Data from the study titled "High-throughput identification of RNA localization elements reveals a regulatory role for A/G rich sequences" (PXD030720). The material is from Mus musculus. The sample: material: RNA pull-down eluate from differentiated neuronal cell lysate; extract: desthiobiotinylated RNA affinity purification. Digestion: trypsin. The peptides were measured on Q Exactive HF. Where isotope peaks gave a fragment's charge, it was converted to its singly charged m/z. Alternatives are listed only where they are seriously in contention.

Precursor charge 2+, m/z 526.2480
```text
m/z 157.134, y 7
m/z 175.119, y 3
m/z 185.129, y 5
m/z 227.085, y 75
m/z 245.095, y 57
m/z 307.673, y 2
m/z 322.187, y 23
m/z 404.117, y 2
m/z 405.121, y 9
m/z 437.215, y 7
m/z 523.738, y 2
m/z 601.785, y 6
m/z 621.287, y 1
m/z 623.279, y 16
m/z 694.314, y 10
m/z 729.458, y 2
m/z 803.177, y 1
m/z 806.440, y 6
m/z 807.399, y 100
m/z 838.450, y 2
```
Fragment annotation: 175.12 -> y1 +R, 807.40 -> y7, 245.10 -> b2 +M[+15.9949]P, 227.09 -> b2-H2O
Matches:
  M[+15.9949]PGTMETLR, possible, 50%
  anything else, possible, 50%
Precursor neutral mass: 1050.481 Da